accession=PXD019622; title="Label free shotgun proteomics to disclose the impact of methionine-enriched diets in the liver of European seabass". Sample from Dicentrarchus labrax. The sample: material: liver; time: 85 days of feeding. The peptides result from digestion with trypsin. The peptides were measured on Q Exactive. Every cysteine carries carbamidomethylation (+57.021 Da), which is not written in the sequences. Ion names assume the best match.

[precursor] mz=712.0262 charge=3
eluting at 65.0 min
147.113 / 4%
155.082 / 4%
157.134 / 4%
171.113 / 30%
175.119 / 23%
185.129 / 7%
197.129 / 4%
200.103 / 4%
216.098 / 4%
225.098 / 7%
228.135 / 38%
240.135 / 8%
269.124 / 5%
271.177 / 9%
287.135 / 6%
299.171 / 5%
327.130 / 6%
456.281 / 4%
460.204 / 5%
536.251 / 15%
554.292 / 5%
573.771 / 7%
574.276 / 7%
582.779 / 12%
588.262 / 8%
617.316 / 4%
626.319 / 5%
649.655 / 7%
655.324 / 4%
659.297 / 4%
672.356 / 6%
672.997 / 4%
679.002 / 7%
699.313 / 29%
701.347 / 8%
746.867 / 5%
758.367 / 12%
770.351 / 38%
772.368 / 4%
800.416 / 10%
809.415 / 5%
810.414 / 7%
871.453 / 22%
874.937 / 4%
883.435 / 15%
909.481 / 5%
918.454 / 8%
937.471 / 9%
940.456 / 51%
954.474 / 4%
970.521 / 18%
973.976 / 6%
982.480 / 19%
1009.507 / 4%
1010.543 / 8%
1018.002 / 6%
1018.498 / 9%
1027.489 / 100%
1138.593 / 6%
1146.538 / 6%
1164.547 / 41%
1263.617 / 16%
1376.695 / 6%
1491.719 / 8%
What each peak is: 175.119 -> y1, 536.251 -> y4, 699.313 -> y5, 770.351 -> y6, 883.435 -> y7, 940.456 -> y8, 1027.489 -> y9, 1164.547 -> y10, 582.779 -> y10^2+, 1263.617 -> y11, 1376.695 -> y12, 1491.719 -> y13, 810.414 -> y14^2+, 874.937 -> y15^2+, 918.454 -> y16^2+, 982.480 -> y18^2+, 655.324 -> y18^3+, 1018.002 -> y19^2+, 679.002 -> y19^3+, 171.113 -> b2, 228.135 -> b3, 299.171 -> b4, 758.367 -> b8, 871.453 -> b9, 970.521 -> b10, 554.292 -> b11^2+, 626.319 -> b13^2+, 287.135 -> y2-17, 1146.538 -> y10-18, 573.771 -> y10-18^2+, 973.976 -> y18-17^2+, 617.316 -> b13-18^2+, 271.177 -> a4, 157.134 -> internal-LA-28, 185.129 -> internal-LA, 200.103 -> internal-AGA, 216.098 -> internal-GAS, 225.098 -> internal-HS, 456.281 -> internal-KDIV, 460.204 -> internal-SEKD, 574.276 -> y10-18^2+ isotope, 1018.498 -> y19^2+ isotope
Sequence: VAGASEKDIVHSGLAYTMER
Certainty: firm, 99%
Formula: C91H148N26O31S | Monoisotopic mass: 2133.0525 Da | Precursor error: +2.0 ppm | Intensity explained: 83% | Measured neutral mass: 2133.057 Da | Order taken from the database: T17-E19